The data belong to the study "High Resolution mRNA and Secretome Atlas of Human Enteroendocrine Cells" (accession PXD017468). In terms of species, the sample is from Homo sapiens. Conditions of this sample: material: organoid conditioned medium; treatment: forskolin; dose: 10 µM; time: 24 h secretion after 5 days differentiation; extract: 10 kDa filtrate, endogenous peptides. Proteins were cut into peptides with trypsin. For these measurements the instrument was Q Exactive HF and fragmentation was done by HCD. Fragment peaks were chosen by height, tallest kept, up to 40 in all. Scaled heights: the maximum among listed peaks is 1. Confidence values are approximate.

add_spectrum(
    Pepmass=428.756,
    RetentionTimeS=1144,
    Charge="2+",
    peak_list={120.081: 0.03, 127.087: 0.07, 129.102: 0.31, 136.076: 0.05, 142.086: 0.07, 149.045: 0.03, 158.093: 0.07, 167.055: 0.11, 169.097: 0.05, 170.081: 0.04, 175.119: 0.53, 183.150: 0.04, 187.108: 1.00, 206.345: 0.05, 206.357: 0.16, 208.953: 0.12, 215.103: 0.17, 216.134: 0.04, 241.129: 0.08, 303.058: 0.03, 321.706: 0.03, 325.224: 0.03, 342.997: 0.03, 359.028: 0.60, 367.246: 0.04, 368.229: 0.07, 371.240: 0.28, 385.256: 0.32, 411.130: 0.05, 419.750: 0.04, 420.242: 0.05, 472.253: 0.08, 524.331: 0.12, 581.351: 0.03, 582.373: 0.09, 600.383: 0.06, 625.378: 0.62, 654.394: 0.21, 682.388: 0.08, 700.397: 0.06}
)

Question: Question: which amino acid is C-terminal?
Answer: The residue is arginine (R).

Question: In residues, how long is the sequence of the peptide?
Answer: Peptide length = 7 residues.

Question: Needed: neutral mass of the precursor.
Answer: 855.497 Da, which is the difference m/z − 1.00728 multiplied by 2.

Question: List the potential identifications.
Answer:
  DVTRPLR (95%)

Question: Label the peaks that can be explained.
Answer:
* 158.093 = y(1)-NH3
* 175.119 = y(1)
* 187.108 = a(2)
* 215.103 = b(2)
* 321.706 = y(5) 2+
* 367.246 = y(3)-H2O
* 368.229 = y(3)-NH3
* 371.240 = y(6) 2+
* 385.256 = y(3)
* 419.750 = parent-H2O 2+
* 420.242 = parent-NH3 2+
* 472.253 = b(4)
* 524.331 = y(4)-NH3
* 625.378 = y(5)-NH3
* 654.394 = a(6)
* 682.388 = b(6)